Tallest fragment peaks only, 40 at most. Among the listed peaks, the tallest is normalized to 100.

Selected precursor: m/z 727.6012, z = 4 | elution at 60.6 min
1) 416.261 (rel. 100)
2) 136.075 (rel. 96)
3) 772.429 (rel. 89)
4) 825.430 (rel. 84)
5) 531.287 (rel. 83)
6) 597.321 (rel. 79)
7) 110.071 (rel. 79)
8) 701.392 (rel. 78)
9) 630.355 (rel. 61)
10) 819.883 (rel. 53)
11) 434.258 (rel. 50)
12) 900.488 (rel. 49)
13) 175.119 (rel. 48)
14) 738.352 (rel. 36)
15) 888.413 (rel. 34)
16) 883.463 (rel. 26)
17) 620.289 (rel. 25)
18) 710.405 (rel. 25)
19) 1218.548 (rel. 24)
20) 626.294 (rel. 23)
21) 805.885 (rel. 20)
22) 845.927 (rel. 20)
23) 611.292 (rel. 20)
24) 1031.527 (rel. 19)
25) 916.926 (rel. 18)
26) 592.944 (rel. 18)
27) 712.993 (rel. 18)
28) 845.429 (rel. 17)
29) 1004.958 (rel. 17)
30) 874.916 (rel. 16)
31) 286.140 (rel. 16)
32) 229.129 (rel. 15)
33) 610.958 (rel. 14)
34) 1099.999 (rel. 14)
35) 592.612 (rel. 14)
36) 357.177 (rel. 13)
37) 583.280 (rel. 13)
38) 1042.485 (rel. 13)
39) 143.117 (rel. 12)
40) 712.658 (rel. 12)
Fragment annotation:
- 110.07: Imm-H
- 136.08: Imm-Y
- 175.12: y1
- 229.13: y2-NH3
- 286.14: int(AVD)
- 357.18: int(AAVD)
- 416.26: y4
- 434.26: b1
- 531.29: y5
- 592.61: b11³⁺
- 592.94: b11³⁺ M+1
- 597.32: b2
- 626.29: b12³⁺
- 630.36: y6
- 701.39: y7
- 710.41: b3
- 712.66: b14³⁺
- 712.99: b14³⁺ M+1
- 738.35: b9²⁺
- 772.43: y8
- 819.88: b10²⁺
- 825.43: b4
- 845.43: y15²⁺
- 845.93: y15²⁺ M+1
- 883.46: y9-NH3
- 888.41: b11²⁺
- 900.49: y9
- 1031.53: y10
- 1218.55: b7
Leading candidate: [TMTpro]-EYLDYDDTRYHTMQAAVDAVAR 99%
PTMs: a TMTpro tag on the N-terminus | Formula: C120[13C]7H192N32[15N]2O42S | Error: -2.5 ppm | Matched intensity: 87% | Bond coverage: 16 of 21 | Protein: Nucleolar complex protein 4 homolog (NOC4L, Q9BVI4) | Protein's organism: Homo sapiens | Neutral mass: 2906.376 Da | Residues the ladder does not order: Y5-D7, T8-R9, A19-A21

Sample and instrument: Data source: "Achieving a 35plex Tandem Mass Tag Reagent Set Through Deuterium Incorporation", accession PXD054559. The sample is from Homo sapiens. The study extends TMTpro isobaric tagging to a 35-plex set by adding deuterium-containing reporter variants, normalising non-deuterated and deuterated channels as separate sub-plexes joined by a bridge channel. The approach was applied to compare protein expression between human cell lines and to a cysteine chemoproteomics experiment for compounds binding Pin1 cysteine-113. Sample conditions: material: cells. Digestion: trypsin. Spectra were acquired by HCD fragmentation.